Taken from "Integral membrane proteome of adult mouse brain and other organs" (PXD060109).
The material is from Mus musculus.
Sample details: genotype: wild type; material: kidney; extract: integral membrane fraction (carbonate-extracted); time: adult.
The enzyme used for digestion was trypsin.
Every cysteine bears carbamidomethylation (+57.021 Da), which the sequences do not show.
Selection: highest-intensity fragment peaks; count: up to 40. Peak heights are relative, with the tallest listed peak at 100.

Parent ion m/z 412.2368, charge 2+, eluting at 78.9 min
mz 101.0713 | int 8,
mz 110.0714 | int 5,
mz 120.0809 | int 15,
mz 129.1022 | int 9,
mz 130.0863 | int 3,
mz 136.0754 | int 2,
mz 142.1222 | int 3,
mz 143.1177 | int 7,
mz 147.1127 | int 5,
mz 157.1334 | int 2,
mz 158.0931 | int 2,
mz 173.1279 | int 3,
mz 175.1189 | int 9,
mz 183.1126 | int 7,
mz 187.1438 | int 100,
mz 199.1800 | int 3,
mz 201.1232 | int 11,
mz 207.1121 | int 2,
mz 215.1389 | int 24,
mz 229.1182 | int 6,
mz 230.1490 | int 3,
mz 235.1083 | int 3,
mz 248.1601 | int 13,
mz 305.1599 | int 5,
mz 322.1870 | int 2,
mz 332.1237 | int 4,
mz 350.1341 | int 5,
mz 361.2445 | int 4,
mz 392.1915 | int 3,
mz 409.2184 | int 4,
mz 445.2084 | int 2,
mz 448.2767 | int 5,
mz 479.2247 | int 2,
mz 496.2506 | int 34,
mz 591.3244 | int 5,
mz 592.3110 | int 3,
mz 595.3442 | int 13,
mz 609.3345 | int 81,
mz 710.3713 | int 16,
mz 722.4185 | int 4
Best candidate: TLLSSFR
Match probability: 99%
Modifications: none
Chemical formula: C37H62N10O11
Precursor mass error: -1.1 ppm
Explained intensity: 73%
Bond coverage: 6 of 6
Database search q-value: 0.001
Neutral mass: 822.459 Da
Order not fixed by the main ion series: none
What each peak is: {"175.1189": "y1", "322.1870": "y2", "409.2184": "y3", "496.2506": "y4", "609.3345": "y5", "722.4185": "y6", "215.1389": "b2", "158.0931": "y1-NH3", "305.1599": "y2-NH3", "392.1915": "y3-NH3", "479.2247": "y4-NH3", "591.3244": "y5-H2O", "592.3110": "y5-NH3", "187.1438": "a2", "173.1279": "int(LS-CO)", "183.1126": "int(LS-H2O)", "201.1232": "int(LS)", "207.1121": "int(SF-CO)", "235.1083": "int(SF)", "120.0809": "imm. F"}